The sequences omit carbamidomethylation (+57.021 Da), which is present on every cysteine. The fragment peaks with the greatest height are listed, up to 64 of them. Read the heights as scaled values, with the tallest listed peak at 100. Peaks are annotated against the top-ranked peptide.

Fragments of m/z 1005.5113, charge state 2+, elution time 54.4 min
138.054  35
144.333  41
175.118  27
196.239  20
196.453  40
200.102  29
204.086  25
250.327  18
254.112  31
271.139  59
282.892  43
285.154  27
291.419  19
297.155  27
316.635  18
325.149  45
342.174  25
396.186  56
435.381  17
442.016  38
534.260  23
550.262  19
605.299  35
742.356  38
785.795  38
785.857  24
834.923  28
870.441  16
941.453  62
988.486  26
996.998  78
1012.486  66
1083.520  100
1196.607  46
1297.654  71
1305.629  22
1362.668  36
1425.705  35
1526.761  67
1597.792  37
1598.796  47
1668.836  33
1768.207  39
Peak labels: y1 +R at 175.12 | y5 at 534.26 | y6 +A at 605.30 | y7 +H at 742.36 | y9 +AQ at 941.45 | y10 +A at 1012.49 | y11 +A at 1083.52 | y12 +I at 1196.61 | y13 +T at 1297.65 | y14 +Q at 1425.71 | y15 +T at 1526.76 | y16 +A at 1597.79 | y17 +A at 1668.84 | y17 2+ at 834.92 | y18 2+ +A at 870.44 | b2 +QA at 200.10 | b3 +A at 271.14 | b4 +A at 342.17 | b3-NH3 at 254.11 | b4-NH3 at 325.15 | b5-NH3 at 396.19 | precursor-NH3 2+ at 997.00 | int AAAA at 285.15 | y16 M+1 at 1598.80
Proposed sequence: QAAAAATQTIAAAQHAASSNR
Probability correct: 0.99
Runners-up: -
Monoisotopic mass: 2009.0039 Da; Explained intensity: 66%; Bond coverage: 15 of 20; Taxon: Sparus aurata; Neutral mass: 2009.008 Da

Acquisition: Sample: Sparus aurata. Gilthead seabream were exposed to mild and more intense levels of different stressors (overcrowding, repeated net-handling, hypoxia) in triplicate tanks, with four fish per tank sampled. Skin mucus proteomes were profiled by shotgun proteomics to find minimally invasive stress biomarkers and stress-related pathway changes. Skin mucus diluted, solubilised with DTT/EDTA buffer, cleaned up with a 2D clean-up kit, SP3 preparation, trypsin/LysC digestion; nanoLC C18 (50 cm) on Q Exactive, positive DDA top-10 HCD. Conditions of this sample: material: skin mucus; treatment: hypoxia. The sample was digested using trypsin. Recorded on Q Exactive.